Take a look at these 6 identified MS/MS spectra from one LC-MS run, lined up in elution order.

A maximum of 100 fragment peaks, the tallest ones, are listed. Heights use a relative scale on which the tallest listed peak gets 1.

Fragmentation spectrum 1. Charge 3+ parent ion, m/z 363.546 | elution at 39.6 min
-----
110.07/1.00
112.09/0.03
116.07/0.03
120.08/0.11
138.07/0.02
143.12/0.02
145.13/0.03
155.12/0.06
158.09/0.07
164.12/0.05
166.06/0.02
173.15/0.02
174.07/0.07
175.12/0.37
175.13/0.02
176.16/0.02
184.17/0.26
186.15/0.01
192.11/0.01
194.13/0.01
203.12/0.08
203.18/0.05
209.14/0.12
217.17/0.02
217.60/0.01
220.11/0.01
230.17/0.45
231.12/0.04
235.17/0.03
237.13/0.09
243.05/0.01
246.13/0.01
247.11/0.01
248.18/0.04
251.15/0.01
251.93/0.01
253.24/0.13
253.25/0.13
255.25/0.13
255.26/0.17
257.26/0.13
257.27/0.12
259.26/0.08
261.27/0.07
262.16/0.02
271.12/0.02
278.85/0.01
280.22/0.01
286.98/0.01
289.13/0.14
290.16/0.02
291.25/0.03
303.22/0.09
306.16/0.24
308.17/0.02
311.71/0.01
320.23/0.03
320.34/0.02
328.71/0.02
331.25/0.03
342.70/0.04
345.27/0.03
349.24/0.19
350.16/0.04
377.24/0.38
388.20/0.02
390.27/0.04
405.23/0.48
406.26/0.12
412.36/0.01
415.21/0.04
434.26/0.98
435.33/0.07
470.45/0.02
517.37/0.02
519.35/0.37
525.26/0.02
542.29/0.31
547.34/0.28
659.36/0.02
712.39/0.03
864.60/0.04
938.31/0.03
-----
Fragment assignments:
  175.12 y1+
  306.16 y2+
  405.23 y3+
  542.29 y4+
  712.39 y6+
  377.24 b1+
  434.26 b2+
  547.34 b3+
  342.70 b4++
  158.09 y1-NH3+
  289.13 y2-NH3+
  388.20 y3-NH3+
  525.26 y4-NH3+
  349.24 a1+
  406.26 a2+
  519.35 a3+
  203.12 internal-VM-CO
  209.14 internal-HV-CO
  231.12 internal-VM
  237.13 internal-HV
  251.15 internal-IH
  308.17 internal-GIH
  110.07 immonium H
  112.09 immonium R-NH3
  120.08 immonium F
  230.17 tag ion
Peptide: [TMT6plex]-FGIHVMR (prob. 99%)

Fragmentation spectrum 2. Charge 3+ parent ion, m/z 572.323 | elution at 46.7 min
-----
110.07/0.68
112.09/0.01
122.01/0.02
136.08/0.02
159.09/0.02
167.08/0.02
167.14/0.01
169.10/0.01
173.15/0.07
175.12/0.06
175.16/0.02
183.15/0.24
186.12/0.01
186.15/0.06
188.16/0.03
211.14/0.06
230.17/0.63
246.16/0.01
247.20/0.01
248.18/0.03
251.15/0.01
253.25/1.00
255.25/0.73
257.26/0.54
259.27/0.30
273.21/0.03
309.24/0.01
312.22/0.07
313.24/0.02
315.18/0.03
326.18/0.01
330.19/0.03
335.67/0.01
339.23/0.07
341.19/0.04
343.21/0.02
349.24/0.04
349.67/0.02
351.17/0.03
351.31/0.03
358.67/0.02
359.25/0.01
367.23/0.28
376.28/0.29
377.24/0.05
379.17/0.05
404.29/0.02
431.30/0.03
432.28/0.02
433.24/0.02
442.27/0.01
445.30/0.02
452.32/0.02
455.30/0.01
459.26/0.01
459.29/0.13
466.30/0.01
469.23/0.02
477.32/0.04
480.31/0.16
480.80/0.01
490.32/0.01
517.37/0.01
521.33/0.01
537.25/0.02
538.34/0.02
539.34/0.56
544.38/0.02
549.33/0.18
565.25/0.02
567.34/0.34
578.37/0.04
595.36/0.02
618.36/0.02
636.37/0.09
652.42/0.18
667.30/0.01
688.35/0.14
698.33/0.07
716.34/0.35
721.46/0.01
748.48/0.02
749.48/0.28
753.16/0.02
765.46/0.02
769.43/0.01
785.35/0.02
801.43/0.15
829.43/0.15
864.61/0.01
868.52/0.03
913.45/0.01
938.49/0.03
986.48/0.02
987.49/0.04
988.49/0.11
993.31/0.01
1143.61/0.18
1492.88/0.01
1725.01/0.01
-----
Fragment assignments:
  376.28 y1+
  539.34 y2+
  652.42 y3+
  749.48 y4+
  367.23 b1+
  480.31 b2+
  567.34 b3+
  716.34 b4+
  358.67 b4++
  829.43 b5+
  359.25 y1-NH3+
  521.33 y2-H2O+
  549.33 b3-H2O+
  698.33 b4-H2O+
  349.67 b4-H2O++
  339.23 a1+
  452.32 a2+
  688.35 a4+
  801.43 a5+
  110.07 immonium H
  136.08 immonium Y
  230.17 tag ion
Peptide: [+229.1629]-HLSC[+45.9877]LHPIYK[+229.1629] (prob. 90%)

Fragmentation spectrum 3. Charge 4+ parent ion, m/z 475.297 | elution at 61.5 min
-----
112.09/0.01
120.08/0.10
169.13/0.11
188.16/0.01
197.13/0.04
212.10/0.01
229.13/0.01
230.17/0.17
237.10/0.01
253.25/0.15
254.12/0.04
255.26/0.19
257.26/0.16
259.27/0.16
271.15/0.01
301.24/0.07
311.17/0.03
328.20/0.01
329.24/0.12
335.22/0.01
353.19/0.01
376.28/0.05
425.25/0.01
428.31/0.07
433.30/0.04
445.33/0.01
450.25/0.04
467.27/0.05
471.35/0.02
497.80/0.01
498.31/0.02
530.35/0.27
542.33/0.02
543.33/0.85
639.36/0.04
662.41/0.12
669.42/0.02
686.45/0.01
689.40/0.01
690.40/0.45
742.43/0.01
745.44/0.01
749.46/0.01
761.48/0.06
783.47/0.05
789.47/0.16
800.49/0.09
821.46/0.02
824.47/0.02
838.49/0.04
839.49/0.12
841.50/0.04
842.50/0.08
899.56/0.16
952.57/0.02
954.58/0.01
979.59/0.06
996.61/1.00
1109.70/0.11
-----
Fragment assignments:
  376.28 y1+
  433.30 y2+
  530.35 y3+
  686.45 y4+
  800.49 y5+
  899.56 y6+
  996.61 y7+
  1109.70 y8+
  329.24 b1+
  428.31 b2+
  543.33 b3+
  690.40 b4+
  789.47 b5+
  669.42 y4-NH3+
  335.22 y4-NH3++
  783.47 y5-NH3+
  979.59 y7-NH3+
  301.24 a1+
  662.41 a4+
  761.48 a5+
  169.13 internal-PV-CO
  197.13 internal-PV
  271.15 internal-NR
  311.17 internal-PVN
  467.27 internal-PVNR
  112.09 immonium R-NH3
  120.08 immonium F
  230.17 tag ion
Peptide: [TMT6plex]-VVDFVIPVNRPGK[TMT6plex] (prob. 99%)

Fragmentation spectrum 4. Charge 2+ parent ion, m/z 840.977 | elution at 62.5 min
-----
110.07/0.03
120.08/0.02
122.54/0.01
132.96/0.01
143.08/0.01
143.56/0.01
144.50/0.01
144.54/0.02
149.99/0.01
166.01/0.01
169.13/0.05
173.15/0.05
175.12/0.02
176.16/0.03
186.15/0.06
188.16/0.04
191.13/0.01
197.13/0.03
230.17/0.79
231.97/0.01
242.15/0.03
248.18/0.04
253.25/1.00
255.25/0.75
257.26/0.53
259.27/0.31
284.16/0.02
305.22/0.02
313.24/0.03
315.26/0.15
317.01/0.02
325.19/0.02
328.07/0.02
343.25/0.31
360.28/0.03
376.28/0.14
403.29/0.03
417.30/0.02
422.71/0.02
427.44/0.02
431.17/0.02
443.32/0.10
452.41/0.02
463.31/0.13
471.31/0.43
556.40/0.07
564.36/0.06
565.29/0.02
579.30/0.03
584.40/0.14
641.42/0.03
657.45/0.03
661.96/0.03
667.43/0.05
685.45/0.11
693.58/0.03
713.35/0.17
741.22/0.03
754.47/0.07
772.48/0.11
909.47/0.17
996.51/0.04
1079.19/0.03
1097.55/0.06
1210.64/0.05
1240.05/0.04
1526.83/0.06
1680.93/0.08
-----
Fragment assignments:
  376.28 y1+
  463.31 y2+
  564.36 y3+
  713.35 y4+
  909.47 y6+
  996.51 y7+
  1097.55 y8+
  1210.64 y9+
  343.25 b1+
  471.31 b2+
  584.40 b3+
  685.45 b4+
  772.48 b5+
  667.43 b4-H2O+
  754.47 b5-H2O+
  315.26 a1+
  443.32 a2+
  556.40 a3+
  657.45 a4+
  284.16 internal-SPV
  230.17 tag ion
Peptide: [+229.1629]-LQLTSPVC[+45.9877]TSK[+229.1629] (prob. 90%)

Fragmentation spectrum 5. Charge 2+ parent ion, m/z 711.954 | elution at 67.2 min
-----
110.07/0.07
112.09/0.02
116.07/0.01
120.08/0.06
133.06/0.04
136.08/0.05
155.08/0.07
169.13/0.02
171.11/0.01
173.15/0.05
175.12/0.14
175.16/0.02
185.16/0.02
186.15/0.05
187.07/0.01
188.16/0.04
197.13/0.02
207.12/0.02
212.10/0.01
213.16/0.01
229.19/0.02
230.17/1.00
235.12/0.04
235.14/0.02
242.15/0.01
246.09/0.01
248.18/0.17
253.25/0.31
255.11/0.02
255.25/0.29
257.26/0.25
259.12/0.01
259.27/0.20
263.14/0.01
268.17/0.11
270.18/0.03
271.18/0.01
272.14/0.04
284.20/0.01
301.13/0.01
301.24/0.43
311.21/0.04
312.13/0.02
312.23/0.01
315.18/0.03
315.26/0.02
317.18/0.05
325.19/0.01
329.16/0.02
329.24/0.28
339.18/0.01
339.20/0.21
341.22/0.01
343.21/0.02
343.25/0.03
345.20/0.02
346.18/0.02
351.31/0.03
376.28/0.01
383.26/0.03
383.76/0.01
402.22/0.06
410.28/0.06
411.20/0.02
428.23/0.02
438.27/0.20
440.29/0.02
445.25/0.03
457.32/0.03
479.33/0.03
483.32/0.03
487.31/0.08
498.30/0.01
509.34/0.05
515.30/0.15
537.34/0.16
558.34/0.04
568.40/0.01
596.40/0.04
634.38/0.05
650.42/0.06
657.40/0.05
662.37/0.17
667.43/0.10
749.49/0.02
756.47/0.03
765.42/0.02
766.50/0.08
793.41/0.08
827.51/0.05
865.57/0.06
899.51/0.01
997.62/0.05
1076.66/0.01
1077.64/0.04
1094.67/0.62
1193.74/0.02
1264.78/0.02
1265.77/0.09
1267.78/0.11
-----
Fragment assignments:
  175.12 y1+
  346.18 y3+
  445.25 y4+
  558.34 y5+
  657.40 y6+
  756.47 y7+
  827.51 y8+
  997.62 y10+
  1094.67 y11+
  329.24 b1+
  596.40 b4+
  667.43 b5+
  766.50 b6+
  865.57 b7+
  272.14 y2-NH3+
  329.16 y3-NH3+
  428.23 y4-NH3+
  1077.64 y11-NH3+
  301.24 a1+
  568.40 a4+
  242.15 internal-GLA
  268.17 internal-PGL
  270.18 internal-AVV
  284.20 internal-LAV
  312.23 internal-VVI
  339.20 internal-PGLA
  341.22 internal-GLAV
  383.26 internal-LAVV
  438.27 internal-PGLAV
  537.34 internal-PGLAVV
  112.09 immonium R-NH3
  230.17 tag ion
Peptide: [TMT6plex]-VPGLAVVIVGNR (prob. 99%)

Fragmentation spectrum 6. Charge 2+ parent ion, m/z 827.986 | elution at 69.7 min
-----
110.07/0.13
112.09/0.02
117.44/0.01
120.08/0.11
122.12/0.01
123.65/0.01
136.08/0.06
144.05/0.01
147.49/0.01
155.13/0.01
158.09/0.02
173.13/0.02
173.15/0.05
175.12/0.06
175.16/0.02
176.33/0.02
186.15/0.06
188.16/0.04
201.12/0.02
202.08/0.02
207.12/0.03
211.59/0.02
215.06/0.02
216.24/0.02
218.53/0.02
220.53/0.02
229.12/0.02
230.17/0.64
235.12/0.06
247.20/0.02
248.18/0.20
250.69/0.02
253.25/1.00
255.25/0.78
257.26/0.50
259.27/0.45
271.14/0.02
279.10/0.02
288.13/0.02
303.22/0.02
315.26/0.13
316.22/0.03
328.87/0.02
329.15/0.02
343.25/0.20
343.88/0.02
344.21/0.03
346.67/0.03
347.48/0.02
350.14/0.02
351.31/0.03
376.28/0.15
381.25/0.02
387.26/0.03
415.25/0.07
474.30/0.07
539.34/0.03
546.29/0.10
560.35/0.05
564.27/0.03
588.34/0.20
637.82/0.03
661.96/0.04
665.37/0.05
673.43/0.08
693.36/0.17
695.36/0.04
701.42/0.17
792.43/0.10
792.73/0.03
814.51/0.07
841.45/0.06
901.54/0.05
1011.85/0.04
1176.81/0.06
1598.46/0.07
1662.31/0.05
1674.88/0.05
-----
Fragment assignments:
  376.28 y1+
  539.34 y2+
  841.45 y5+
  343.25 b1+
  474.30 b2+
  588.34 b3+
  701.42 b4+
  814.51 b5+
  901.54 b6+
  315.26 a1+
  560.35 a3+
  673.43 a4+
  136.08 immonium Y
  230.17 tag ion
Peptide: [TMT6plex]-LMNLLSNTYK[TMT6plex] (prob. 99%)

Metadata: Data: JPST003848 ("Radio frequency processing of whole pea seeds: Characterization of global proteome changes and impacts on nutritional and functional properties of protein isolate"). The sample was obtained from Lathyrus oleraceus subsp. oleraceus. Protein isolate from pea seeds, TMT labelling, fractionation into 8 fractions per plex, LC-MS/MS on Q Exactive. Recorded for this sample: material: seed protein isolate. Protease: trypsin. Spectra from Q Exactive.